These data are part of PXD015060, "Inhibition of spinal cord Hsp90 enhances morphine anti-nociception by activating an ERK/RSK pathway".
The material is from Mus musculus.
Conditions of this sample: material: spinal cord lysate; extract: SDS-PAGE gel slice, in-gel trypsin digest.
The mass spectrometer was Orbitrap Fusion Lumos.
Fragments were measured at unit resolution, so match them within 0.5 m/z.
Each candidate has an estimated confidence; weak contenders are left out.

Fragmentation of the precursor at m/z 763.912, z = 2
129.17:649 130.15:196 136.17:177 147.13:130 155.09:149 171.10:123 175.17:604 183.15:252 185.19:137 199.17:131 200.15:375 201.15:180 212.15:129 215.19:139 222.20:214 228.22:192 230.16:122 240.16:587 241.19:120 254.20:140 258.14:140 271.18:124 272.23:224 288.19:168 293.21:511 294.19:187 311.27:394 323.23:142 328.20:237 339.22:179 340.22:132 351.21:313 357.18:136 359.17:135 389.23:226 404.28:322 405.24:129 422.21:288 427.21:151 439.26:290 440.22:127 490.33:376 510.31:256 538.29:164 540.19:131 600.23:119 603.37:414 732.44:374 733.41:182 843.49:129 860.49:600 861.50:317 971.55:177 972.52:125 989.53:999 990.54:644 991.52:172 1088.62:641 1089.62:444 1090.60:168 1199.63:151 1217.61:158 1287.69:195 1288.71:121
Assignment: (-nh3)-QKAQVEQELTTLR
Assignment confidence: confident
Modifications: ammonia loss on the N-terminus
Calculated monoisotopic mass: 1525.8100 Da
Protein match: Plectin (Plec, Q9QXS1)
Species: Mus musculus
Precursor neutral mass: 1525.809 Da
Residues the ladder does not order: Q1-K2
Ions assigned: 175.17 y1, 212.15 a2, 222.20 b2-H2O, 240.16 b2, 271.18 y2-NH3, 288.19 y2, 293.21 b3-H2O, 311.27 b3, 389.23 y3, 422.21 b4-NH3, 439.26 b4, 490.33 y4, 510.31 a5, 538.29 b5, 603.37 y5, 732.44 y6, 733.41 y6 iso1, 843.49 y7-NH3, 860.49 y7, 861.50 y7 iso1, 971.55 y8-H2O, 989.53 y8, 990.54 y8 iso1, 1088.62 y9, 1089.62 y9 iso1, 1199.63 y10-NH3, 1287.69 y11, 1288.71 y11 iso1